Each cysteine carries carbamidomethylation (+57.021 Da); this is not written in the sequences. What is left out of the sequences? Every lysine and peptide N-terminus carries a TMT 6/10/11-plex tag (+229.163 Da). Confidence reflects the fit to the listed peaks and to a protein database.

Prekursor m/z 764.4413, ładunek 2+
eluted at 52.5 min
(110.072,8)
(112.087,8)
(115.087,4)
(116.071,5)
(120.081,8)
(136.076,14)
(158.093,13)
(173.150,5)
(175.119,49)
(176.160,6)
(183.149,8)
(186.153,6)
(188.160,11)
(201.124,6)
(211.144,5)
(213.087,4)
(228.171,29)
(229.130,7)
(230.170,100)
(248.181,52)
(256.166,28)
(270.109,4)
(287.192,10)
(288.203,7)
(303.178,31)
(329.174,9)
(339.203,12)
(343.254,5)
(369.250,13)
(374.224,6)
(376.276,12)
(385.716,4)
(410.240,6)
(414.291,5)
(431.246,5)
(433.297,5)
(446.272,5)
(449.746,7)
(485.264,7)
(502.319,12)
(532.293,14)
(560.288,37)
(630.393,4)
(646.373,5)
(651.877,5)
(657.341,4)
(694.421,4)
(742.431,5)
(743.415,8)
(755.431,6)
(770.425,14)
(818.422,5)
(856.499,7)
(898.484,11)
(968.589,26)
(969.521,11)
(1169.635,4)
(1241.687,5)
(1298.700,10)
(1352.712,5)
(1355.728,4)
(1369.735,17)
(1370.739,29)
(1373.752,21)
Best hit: GSGEPLQAISLAR (0.99)
Monoisotopic mass: 1526.8619 Da | Intensity explained: 45% | Bond coverage: 11 of 12 | Measured neutral mass: 1526.868 Da | Order not shown by the fragments: L11-A12
Labelled peaks: 112.087 -> immonium R-NH3, 158.093 -> y1-NH3, 175.119 -> y1, 229.130 -> y2-NH3, 230.170 -> intact tag, 287.192 -> b1, 339.203 -> PLQ internal, 374.224 -> b2, 410.240 -> PLQA internal, 431.246 -> b3, 446.272 -> y4, 532.293 -> a4, 560.288 -> b4, 630.393 -> y6, 657.341 -> b5, 742.431 -> a6, 755.431 -> p-H2O 2+, 770.425 -> b6, 898.484 -> b7, 968.589 -> y9, 969.521 -> b8, 1169.635 -> b10, 1241.687 -> y12

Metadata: Origin (species): Synechococcus elongatus PCC 7942 = FACHB-805. The sample: strain: PCC 7942. Proteolytic enzyme: trypsin. Source instrument: Q Exactive HF.